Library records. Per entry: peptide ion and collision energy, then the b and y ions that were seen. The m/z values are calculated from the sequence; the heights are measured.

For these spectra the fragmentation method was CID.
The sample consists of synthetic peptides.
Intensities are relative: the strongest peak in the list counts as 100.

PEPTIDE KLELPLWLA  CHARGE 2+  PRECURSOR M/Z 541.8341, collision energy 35
203.139 7 y2
371.229 3 b3
389.218 3 y3
440.768 21 b7++
484.313 22 b4
497.310 100 b8++
581.366 2 b5
599.355 14 y5
694.450 7 b6
712.439 3 y6
880.529 39 b7
993.613 3 b8

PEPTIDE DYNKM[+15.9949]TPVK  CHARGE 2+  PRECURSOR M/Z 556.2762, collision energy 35
246.181 2 y2
279.098 5 b2
343.234 11 y3
385.163 5 b6++
393.140 2 b3
417.231 39 y7++
433.689 2 b7++
444.282 11 y4
483.223 20 b8++
498.763 100 y8++
521.235 8 b4
591.317 20 y5
668.271 3 b5
719.412 17 y6
769.319 11 b6
833.455 17 y7
866.371 3 b7
965.440 18 b8

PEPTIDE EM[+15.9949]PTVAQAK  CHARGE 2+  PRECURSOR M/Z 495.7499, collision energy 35
218.150 6 y2
277.085 18 b2
346.208 10 y3
357.711 100 y7++
417.246 82 y4
431.229 2 y8++
516.314 21 y5
617.362 3 y6
714.414 97 y7

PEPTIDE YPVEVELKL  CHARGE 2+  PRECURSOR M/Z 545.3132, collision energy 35
260.197 13 y2
261.123 17 b2
360.192 9 b3
373.281 34 y3
415.255 6 y7++
463.781 100 y8++
479.766 12 b8++
489.234 41 b4
502.324 8 y4
588.303 8 b5
601.392 21 y5
717.345 44 b6
730.435 36 y6
829.503 47 y7
830.429 69 b7
926.556 15 y8
958.524 12 b8

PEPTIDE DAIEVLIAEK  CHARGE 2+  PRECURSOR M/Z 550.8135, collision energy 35
187.071 9 b2
276.155 7 y2
300.155 24 b3
347.193 35 y3
401.239 2 y7++
429.198 17 b4
457.781 59 y8++
460.277 43 y4
528.266 24 b5
573.361 36 y5
641.350 34 b6
672.429 41 y6
754.435 31 b7
801.472 100 y7
825.472 12 b8
914.556 24 y8
954.514 10 b9

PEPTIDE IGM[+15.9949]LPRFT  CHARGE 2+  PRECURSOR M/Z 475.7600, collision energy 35
171.113 4 b2
260.648 8 y4++
267.134 2 y2
318.148 39 b3
342.697 1 b6++
390.707 41 y6++
416.231 21 b7++
419.218 9 y7++
423.235 5 y3
431.232 32 b4
520.288 100 y4
528.285 2 b5
633.372 39 y5
684.386 4 b6
780.407 8 y6
831.455 6 b7
837.429 18 y7

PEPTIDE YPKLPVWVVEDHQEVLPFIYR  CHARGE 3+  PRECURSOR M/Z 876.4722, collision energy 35
389.218 3 b3
502.302 15 b4
651.354 7 y10++
695.388 15 y5
698.424 1 b6
708.867 4 y11++
732.388 2 b12++
773.388 2 y12++
796.417 5 b13++
808.472 8 y6
822.923 15 y13++
860.938 4 b14++
907.540 5 y7
910.473 4 b15++
965.497 6 y15++
967.015 7 b16++
983.571 1 b8
1015.541 2 b17++
1036.583 7 y8
1063.557 100 y17++
1082.640 1 b9
1120.099 24 y18++
1164.641 5 y9
1184.147 14 y19++
1211.682 2 b10
1227.149 2 b20++
1232.673 1 y20++
1301.700 3 y10
1326.709 2 b11
1416.727 1 y11
1545.770 2 y12

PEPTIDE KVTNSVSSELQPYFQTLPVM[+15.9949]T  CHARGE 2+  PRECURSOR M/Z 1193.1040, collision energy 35
463.222 43 y4
530.293 1 b5
576.306 6 y5
587.309 2 b11++
629.362 6 b6
677.354 4 y6
716.394 3 b7
717.367 2 b13++
803.426 4 b8
805.412 6 y7
854.931 2 b15++
905.455 3 b16++
932.468 10 b9
952.481 7 y8
961.997 4 b17++
1010.523 2 b18++
1045.552 29 b10
1060.057 8 b19++
1115.544 7 y9
1133.575 17 b20++
1173.611 100 b11
1212.597 50 y10
1270.664 3 b12
1340.656 14 y11
1433.727 9 b13
1453.740 5 y12
1580.796 16 b14
1582.782 2 y13
1669.814 4 y14
1708.854 9 b15
1756.846 5 y15
1809.902 5 b16
1922.986 80 b17

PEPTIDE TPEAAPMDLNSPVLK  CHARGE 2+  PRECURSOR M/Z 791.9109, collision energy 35
328.150 2 b3
399.187 5 b4
456.318 3 y4
470.225 18 b5
543.350 4 y5
557.302 6 y10++
592.821 2 y11++
628.339 1 y12++
657.393 4 y6
692.861 2 y13++
698.318 8 b7
741.387 4 y14++
770.477 6 y7
813.345 3 b8
885.504 6 y8
926.429 2 b9
1016.544 3 y9
1040.472 4 b10
1113.597 100 y10
1127.504 2 b11
1184.634 17 y11
1255.672 7 y12
1323.625 1 b13
1384.714 2 y13
1436.709 2 b14

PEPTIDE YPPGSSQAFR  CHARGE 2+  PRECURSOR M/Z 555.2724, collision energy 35
261.123 19 b2
358.176 1 b3
425.214 35 y8++
473.741 54 y9++
502.230 2 b5
608.315 2 y5
695.347 2 y6
752.369 5 y7
849.421 100 y8
935.426 1 b9

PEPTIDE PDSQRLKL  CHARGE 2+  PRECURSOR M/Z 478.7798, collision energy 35
213.087 13 b2
260.197 5 y2
300.119 2 b3
349.185 2 b6++
372.740 28 y6++
373.281 10 y3
413.233 100 b7++
428.178 1 b4
430.253 7 y7++
529.382 4 y4
584.279 5 b5
657.441 3 y5
697.363 13 b6
744.473 25 y6
825.458 2 b7
859.500 9 y7

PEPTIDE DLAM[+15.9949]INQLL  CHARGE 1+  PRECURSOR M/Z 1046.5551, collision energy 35
447.191 3 b4
487.287 2 y4
560.275 9 b5
600.372 2 y5
674.318 7 b6
747.407 5 y6
802.376 26 b7
818.444 14 y7
915.460 100 b8
931.528 3 y8

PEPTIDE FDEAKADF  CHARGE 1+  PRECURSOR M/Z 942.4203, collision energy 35
463.182 21 b4
480.245 14 y4
591.277 21 b5
662.314 65 b6
680.325 2 y6
777.341 100 b7
795.352 3 y7

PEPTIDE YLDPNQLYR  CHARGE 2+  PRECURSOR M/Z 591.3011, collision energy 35
175.119 1 y1
277.155 30 b2
338.182 9 y2
392.182 48 b3
395.714 10 y6++
451.266 6 y3
453.227 37 y7++
489.234 1 b4
509.769 4 y8++
579.325 4 y4
693.368 2 y5
731.336 3 b6
790.421 90 y6
844.420 5 b7
905.448 100 y7
1007.483 4 b8
1018.532 2 y8